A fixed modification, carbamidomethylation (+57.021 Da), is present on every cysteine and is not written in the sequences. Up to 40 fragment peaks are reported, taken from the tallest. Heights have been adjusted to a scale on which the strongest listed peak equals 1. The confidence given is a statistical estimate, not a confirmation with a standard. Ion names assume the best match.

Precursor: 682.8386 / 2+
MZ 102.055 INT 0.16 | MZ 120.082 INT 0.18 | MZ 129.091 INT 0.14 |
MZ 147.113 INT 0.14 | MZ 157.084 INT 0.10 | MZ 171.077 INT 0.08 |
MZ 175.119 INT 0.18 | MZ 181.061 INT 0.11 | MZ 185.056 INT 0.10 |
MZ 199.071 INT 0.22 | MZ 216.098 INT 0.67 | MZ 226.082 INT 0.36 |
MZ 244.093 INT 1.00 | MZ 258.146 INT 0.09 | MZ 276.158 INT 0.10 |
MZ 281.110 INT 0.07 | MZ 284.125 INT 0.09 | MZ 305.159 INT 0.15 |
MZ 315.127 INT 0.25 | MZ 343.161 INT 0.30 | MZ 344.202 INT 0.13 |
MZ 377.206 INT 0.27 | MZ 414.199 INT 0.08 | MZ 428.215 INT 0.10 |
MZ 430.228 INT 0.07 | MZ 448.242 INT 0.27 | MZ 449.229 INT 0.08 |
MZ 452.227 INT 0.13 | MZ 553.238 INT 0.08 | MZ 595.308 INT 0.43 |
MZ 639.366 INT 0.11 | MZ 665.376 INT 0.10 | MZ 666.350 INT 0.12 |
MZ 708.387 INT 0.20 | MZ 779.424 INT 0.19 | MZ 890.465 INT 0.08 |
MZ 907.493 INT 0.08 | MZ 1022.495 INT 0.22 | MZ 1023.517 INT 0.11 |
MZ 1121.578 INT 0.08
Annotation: b2 (244.093) | a2 (216.098) | y5 (595.308) | b2-H2O (226.082) | b3 (343.161) | y3 (377.206) | y4 (448.242) | int DQA (315.127) | y9 (1022.495) | y6 (708.387) | y7 (779.424) | imm F (120.082) | imm E (102.055) | y1 (147.113) | y2 (276.158) | int DQAI (428.215) | y2-H2O (258.146) | y8 (907.493) | int VDQA (414.199) | y10 (1121.578) | y8-NH3 (890.465) | y4-H2O (430.228)
Possible sequences:
- NEVDQAIFATEK: high
Elemental formula: C59H93N15O22
Precursor error: +0.5 ppm
Intensity explained: 72%
Bonds covered: 10 of 11
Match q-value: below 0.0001
Protein: Chaperone protein DnaK (dnaK, Q04LY0)
Taxon: Streptococcus pneumoniae
Order not fixed by the main ion series: N1-E2

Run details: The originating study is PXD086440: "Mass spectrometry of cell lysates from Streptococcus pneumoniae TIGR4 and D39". Species listed for the study: Streptococcus pneumoniae TIGR4 and Streptococcus pneumoniae D39. Sample details: strain: TIGR4; genotype: wild type; material: cell lysate; extract: size-exclusion fractions 4-5, >10 kDa, SDS-PAGE band. For digestion, trypsin was used. These spectra were measured on Q Exactive HF.